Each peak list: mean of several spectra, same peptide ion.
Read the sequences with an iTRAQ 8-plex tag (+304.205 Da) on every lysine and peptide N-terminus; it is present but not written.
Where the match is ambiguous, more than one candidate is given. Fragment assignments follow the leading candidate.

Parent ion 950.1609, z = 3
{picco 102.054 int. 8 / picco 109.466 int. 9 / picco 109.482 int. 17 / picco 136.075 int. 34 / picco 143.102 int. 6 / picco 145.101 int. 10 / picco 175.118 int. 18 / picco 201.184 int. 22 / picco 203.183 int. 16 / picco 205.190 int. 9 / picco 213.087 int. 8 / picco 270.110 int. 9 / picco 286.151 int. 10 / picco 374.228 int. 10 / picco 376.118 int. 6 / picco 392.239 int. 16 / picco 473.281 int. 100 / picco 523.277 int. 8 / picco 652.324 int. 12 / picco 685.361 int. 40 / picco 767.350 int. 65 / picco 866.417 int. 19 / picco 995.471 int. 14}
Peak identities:
  102.054 E immonium
  136.075 Y immonium
  175.118 y1
  213.087 PD internal
  270.110 PDG internal
  286.151 y2-NH3
  376.118 MED internal
  392.239 b1
  473.281 y4
  523.277 b2
  652.324 b3
  685.361 y6
  767.350 b4
  866.417 b5
  995.471 b6
ID: SMEDVEETYIMVKPDGIQR
Confidence: confident, 99%
Elemental formula: C109[13C]14H202N30[15N]2O40S2; Bonds covered: 9 of 18; Organism: Arabidopsis thaliana; Order taken from the database: E7-K13, P14-D15, G16-Q18

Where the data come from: Organism of origin: Arabidopsis thaliana. Fragmentation technique: HCD.